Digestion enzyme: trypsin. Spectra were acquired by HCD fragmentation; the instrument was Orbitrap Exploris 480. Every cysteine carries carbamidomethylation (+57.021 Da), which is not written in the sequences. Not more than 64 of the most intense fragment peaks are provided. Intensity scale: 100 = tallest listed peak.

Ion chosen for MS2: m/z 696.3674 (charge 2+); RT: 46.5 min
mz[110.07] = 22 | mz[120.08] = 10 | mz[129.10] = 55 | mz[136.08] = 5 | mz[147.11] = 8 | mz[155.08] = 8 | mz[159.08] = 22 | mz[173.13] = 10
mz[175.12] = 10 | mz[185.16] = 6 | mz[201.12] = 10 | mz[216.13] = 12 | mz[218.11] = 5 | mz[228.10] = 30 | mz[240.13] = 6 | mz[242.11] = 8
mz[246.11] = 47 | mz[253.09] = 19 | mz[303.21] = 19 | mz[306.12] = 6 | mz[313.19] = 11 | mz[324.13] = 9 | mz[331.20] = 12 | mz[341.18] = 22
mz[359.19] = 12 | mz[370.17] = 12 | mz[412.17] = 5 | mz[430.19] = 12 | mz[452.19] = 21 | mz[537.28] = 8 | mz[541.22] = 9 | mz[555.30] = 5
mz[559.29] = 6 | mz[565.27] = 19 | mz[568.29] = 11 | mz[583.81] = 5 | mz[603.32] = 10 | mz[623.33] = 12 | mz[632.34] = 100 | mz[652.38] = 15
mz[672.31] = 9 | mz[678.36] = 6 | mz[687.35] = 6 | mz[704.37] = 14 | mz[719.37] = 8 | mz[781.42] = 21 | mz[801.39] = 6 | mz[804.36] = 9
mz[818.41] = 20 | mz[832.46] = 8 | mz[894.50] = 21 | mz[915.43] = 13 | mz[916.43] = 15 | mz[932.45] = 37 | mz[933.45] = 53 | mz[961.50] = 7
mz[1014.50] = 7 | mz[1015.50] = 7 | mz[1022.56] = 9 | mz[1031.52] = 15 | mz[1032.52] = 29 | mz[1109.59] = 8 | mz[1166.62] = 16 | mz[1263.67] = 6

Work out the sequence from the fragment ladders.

With a charge of 2+, the precursor at m/z 696.3674 amounts to 1390.720 Da as a neutral molecule.

Start at 19.018 (water plus a proton) and follow the y series from the C-terminus:
y1 147.11: +128.09 = K
y2 303.21: +156.10 = R
y 652.38: +349.17 = an unresolved gap
y 781.42: +129.04 = E
y 894.50: +113.08 = L/I
y 1022.56: +128.06 = Q
y 1109.59: +87.03 = S
y 1166.62: +57.03 = G
y 1263.67: +97.05 = P
Gap from the last y ion to MH+: 128.06 = possibly Q, or A + G (order not shown)

Together the steps give <gap 128.06>PGSQLE<gap 349.17>RK, with each open stretch written as its mass. Read L as L or I.

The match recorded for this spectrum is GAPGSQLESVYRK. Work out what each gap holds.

The gap of 128.06 is GA, calculated 128.059.
The gap of 349.17 is SVY, calculated 349.164.
Total: 1390.720 Da calculated, 1390.720 Da from the precursor.

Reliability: 99%
Peaks accounted for:
129.10: y1-H2O
136.08: immonium Y
147.11: y1
242.11: int. PGS
303.21: y2
370.17: b5
555.30: y9^2
583.81: y10^2
623.33: y11-H2O^2
632.34: y11^2
652.38: y5
781.42: y6
894.50: y7
1022.56: y8
1109.59: y9
1166.62: y10
1263.67: y11